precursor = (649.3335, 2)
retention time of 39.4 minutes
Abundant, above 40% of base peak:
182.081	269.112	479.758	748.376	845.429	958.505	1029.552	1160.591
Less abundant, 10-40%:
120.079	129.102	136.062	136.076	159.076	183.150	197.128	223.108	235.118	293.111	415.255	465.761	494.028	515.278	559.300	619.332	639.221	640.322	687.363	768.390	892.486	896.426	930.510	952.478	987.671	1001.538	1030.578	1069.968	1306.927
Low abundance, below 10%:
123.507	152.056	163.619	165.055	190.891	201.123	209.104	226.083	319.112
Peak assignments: 182.081 y1 +Y; 269.112 y2 +S; 1160.591 y10; 235.118 b2 +HP; 619.332 b5 +RLD; 748.376 b6 +E; 845.429 b7 +P; 958.505 b8 +L; 479.758 b8 2+; 1029.552 b9 +A; 515.278 b9 2+; 930.510 a8; 640.322 precursor-H2O 2+; 159.076 internal AS; 136.076 Imm-Y
Putative peptide: HPRLDEPLASY
Estimated probability: 0.99
Could also be: none close
Mods: none; Formula: C58H88N16O18; Calculated monoisotopic mass: 1296.6463 Da; Precursor mass error: +4.8 ppm; Intensity explained: 56%; Cleavages seen: 8 of 10; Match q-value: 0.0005; Protein: PAS domain-containing serine/threonine-protein kinase (PASK, Q96RG2); Order not fixed by the main ion series: R3-D5

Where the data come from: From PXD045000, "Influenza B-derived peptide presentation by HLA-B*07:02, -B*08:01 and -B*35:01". Source species: Homo sapiens. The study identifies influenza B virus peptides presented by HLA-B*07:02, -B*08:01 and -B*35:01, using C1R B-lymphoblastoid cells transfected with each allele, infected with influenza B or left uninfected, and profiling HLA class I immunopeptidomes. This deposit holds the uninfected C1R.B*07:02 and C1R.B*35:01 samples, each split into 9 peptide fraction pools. Sample details: strain: C1R.B*35:01; material: B-lymphoblastoid cells; genotype: transfected with HLA-B*35:01; treatment: uninfected; extract: HLA class I peptides immunopurified with W6/32 antibody; fraction: pool 7. The experiment did not involve protease digestion of the sample. Mass spectrometer used: Q Exactive.